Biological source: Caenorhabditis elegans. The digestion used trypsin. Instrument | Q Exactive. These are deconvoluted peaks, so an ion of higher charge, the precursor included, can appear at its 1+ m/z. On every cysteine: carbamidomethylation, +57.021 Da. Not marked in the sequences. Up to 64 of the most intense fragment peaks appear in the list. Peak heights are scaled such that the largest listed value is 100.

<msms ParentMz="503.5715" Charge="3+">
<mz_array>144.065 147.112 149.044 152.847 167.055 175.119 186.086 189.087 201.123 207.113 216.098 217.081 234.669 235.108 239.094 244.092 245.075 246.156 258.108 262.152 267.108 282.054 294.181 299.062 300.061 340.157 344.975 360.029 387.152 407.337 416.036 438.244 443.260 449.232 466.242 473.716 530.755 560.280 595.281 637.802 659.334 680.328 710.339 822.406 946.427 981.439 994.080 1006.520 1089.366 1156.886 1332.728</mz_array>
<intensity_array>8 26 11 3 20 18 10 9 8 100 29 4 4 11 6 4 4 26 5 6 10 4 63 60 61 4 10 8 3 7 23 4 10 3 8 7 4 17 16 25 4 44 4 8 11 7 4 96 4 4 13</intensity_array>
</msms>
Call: AYTNLHEPSSDFK
Est. probability: 0.90
Mods: none | Molecular formula: C67H97N17O23 | Calculated mass: 1507.6943 Da | Error: -1.1 ppm | Share of listed intensity explained: 35% | Bond coverage: 5 of 12 | From protein: Structural maintenance of chromosomes protein 6 homolog smc-6 (smc-6, G5EG17) | Residues: 578-590 | Species: Caenorhabditis elegans | Precursor neutral mass: 1507.693 Da
Assigned peaks:
y(1)	147.112
y(2)	294.181
y(6)	680.328
y(8)	946.427
y(8)++	473.716
y(11)++	637.802
b(2)	235.108
y(12)-H2O++	710.339
a(2)	207.113
int PSSD	387.152
int TNLH	466.242